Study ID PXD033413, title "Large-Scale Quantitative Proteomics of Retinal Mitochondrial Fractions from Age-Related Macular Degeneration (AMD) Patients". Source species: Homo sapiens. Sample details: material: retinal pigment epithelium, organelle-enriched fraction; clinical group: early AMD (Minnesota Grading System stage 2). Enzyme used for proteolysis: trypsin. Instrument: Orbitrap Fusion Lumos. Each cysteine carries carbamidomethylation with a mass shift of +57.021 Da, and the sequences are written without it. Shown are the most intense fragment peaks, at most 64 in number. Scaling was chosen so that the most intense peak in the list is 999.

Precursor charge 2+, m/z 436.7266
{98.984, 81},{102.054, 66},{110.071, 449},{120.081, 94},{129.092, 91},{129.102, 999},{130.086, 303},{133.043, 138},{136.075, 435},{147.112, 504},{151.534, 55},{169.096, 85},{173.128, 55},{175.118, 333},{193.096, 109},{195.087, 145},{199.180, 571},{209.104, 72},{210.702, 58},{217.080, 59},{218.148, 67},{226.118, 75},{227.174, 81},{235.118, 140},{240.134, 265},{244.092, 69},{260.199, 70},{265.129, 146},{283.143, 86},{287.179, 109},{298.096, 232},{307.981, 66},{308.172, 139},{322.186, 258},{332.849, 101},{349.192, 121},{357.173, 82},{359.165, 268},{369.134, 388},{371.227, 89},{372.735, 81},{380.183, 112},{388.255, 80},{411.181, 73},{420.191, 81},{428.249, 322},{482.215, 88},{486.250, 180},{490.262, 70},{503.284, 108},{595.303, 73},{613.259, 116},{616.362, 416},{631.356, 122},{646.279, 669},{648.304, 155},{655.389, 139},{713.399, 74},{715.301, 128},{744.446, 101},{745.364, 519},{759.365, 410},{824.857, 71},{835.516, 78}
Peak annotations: y1 +K (147.112); y3 +AM (349.192); y4 +H (486.250); y5 +C (646.279); y6 +L (759.365); y6^2 (380.183); b2 +LL (227.174); b5 +CHA (595.303); y1-18 (129.102); y1-17 (130.086); y4-17^2 (235.118); a2 (199.180); internal CHA (369.134); internal LCH (411.181); internal LCHA (482.215); imm H (110.071); imm C(cam) (133.043)
Match: LLCHAMK (near certain, 99%)
PTMs: only the fixed ones
Formula: C37H65N11O9S2
Precursor mass error: -2.5 ppm
Share of listed intensity explained: 45%
Taxon: Homo sapiens
Order not shown by the fragments: none